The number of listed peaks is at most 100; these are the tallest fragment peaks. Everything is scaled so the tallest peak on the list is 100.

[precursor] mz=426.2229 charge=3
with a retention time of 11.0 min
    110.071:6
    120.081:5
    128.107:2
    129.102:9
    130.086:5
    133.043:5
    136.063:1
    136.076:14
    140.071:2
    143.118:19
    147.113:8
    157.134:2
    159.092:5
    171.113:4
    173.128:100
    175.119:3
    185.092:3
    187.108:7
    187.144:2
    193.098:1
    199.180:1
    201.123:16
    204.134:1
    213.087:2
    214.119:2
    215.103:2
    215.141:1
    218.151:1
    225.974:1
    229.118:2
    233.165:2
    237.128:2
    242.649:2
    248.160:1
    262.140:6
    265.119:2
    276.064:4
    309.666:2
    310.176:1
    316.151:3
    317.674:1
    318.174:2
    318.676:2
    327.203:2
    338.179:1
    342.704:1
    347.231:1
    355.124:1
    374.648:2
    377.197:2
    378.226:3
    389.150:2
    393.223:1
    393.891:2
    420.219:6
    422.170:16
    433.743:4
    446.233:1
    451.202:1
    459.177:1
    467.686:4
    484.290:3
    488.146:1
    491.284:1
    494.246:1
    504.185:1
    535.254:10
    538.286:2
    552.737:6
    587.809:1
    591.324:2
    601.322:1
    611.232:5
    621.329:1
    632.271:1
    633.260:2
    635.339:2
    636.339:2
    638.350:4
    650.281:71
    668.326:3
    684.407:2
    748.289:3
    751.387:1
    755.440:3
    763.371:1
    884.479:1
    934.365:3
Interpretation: QTYEASIHVTK (very likely, 90%)
Chemical formula: C56H89N15O19
Measured neutral mass: 1275.647 Da
Order not shown by the fragments: Q1-Y3, S6-I7
Interpreted peaks: 110.071 is immonium H, 129.102 is y(1)-H2O, 130.086 is y(1)-NH3, 136.076 is immonium Y, 147.113 is y(1), 213.087 is b(2)-NH3, 242.649 is y(4) 2+, 248.160 is y(2), 342.704 is y(6) 2+, 347.231 is y(3), 378.226 is y(7) 2+, 420.219 is precursor-H2O 3+, 433.743 is y(8)-H2O 2+, 484.290 is y(4), 684.407 is y(6), 755.440 is y(7), 884.479 is y(8)
Apparently also in the isolation window: SIDIC[Carbamidomethyl]DK, charge 2, m/z 425.70; its peaks: 201.123 is b(2), 262.140 is y(2), 316.151 is b(3), 422.170 is y(3), 535.254 is y(4), 650.281 is y(5), 763.371 is y(6)

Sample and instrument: Sample source (organism): Scophthalmus maximus. Sample details: material: liver lipid droplets; time: 48 hours post-injection; treatment: PBS injection (control). Protease for the digest: trypsin. Peptides were fragmented with HCD and the spectra were recorded on Q Exactive HF.